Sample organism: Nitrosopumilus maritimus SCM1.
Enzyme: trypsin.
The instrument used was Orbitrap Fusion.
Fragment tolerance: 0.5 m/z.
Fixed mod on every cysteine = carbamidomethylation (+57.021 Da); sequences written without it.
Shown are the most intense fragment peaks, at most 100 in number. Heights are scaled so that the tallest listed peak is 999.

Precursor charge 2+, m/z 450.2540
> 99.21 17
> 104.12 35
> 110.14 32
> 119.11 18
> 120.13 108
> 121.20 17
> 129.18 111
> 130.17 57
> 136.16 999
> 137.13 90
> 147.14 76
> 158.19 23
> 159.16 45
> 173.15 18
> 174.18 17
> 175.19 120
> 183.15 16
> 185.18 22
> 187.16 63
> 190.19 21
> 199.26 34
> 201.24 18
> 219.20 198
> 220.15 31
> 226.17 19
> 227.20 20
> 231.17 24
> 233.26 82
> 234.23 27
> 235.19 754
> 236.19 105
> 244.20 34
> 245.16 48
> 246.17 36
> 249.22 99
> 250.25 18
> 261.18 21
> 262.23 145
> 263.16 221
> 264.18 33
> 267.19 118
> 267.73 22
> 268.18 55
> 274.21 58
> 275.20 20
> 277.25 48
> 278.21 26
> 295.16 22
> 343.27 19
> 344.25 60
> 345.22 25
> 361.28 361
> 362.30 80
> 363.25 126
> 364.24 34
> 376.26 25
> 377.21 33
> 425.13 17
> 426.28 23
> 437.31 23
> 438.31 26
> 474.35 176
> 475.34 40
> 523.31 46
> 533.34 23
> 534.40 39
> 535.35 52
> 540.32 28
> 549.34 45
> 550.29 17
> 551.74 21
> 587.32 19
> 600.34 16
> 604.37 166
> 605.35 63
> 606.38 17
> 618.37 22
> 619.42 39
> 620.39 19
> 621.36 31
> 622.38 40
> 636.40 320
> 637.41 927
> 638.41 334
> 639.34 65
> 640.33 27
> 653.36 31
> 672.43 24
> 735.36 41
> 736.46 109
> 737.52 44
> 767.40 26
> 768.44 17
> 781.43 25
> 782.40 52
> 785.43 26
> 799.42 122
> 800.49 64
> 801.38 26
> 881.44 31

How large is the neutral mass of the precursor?
From (m/z − 1.00728) × 2 we get 898.493 Da.

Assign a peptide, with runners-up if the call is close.
1. YVYIVSR, probability 99%

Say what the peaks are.
175.19 y1, 235.19 a2, 244.20 y2-18, 262.23 y2, 263.16 b2, 344.25 y3-17, 361.28 y3, 362.30 y3 13C, 426.28 b3, 474.35 y4, 475.34 y4 13C, 619.42 y5-18, 637.41 y5, 736.46 y6, 737.52 y6 13C